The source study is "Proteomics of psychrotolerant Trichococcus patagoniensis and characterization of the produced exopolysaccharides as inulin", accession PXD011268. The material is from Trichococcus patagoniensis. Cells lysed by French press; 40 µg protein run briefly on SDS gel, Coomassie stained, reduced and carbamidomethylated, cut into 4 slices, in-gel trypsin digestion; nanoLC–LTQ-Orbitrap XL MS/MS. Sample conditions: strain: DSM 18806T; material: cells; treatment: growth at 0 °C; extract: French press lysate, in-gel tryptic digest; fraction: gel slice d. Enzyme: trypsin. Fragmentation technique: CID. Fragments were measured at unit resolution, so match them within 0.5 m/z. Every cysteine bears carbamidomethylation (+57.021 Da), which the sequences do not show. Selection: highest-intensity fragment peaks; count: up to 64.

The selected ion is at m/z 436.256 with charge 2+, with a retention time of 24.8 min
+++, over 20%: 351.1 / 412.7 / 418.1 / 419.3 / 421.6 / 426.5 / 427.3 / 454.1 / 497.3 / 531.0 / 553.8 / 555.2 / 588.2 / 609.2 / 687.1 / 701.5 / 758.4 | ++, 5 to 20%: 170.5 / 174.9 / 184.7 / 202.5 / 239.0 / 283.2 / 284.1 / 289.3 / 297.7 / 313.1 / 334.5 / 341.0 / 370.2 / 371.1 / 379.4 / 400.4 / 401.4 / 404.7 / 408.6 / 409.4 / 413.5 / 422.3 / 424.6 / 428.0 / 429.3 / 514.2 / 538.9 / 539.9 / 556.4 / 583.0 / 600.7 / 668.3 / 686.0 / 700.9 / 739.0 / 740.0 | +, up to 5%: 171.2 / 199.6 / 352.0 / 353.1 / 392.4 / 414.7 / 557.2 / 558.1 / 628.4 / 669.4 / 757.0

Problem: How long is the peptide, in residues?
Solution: The peptide has 8 residues.

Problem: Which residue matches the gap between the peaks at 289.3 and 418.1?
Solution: The residue matching the gap of 128.8 is glutamate (E), residue mass 129.0.

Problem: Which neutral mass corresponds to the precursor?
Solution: With 1.00728 as the proton mass, (m/z − 1.00728) × 2 = 870.497 Da.

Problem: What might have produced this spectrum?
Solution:
1) LGLGLENR - secure, 99%

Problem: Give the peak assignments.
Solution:
m/z 174.9: y1
m/z 289.3: y2
m/z 418.1: y3
m/z 531.0: y4
m/z 588.2: y5
m/z 701.5: y6
m/z 351.1: y6(2+)
m/z 758.4: y7
m/z 171.2: b2
m/z 284.1: b3
m/z 341.0: b4
m/z 454.1: b5
m/z 514.2: y4-17
m/z 313.1: a4
m/z 419.3: y3+i

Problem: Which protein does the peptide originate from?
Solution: Putative ABC transport system ATP-binding protein (C8U37_108101, A0A2T5IL53), residues 140 to 147.

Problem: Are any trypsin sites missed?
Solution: None present.